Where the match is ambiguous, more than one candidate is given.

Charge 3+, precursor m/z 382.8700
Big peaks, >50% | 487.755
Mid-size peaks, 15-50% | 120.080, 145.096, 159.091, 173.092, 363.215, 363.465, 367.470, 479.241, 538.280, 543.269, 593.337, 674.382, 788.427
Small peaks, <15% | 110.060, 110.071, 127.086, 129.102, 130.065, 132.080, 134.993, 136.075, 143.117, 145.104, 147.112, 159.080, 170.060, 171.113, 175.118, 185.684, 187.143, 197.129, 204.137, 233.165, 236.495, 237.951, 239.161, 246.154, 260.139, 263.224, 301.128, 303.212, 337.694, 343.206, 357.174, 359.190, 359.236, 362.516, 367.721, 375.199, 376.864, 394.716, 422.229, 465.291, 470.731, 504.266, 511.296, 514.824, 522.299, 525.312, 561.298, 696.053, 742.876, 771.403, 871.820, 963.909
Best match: ATWNLEEKR, probability 0.90
Molecular formula: C50H79N15O16
Matched intensity: 55%
Source protein: F-BAR domain only protein 1 (FCHO1, O14526)
Residues: 807-815
Protein's organism: Homo sapiens
Neutral mass: 1145.588 Da
Order taken from the database: none
Labelled peaks:
145.096  a(2)
159.091  W immonium
173.092  b(2)
175.118  y(1)
301.128  int WN
303.212  y(2)
337.694  y(5)++
357.174  int NLE
359.190  y(8)+++
376.864  precursor-H2O+++
394.716  y(6)++
479.241  y(7)-NH3++
487.755  y(7)++
538.280  y(8)++
561.298  y(4)
674.382  y(5)
771.403  y(6)-NH3
788.427  y(6)

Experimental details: The sample was taken from Homo sapiens. Ions fragmented via HCD.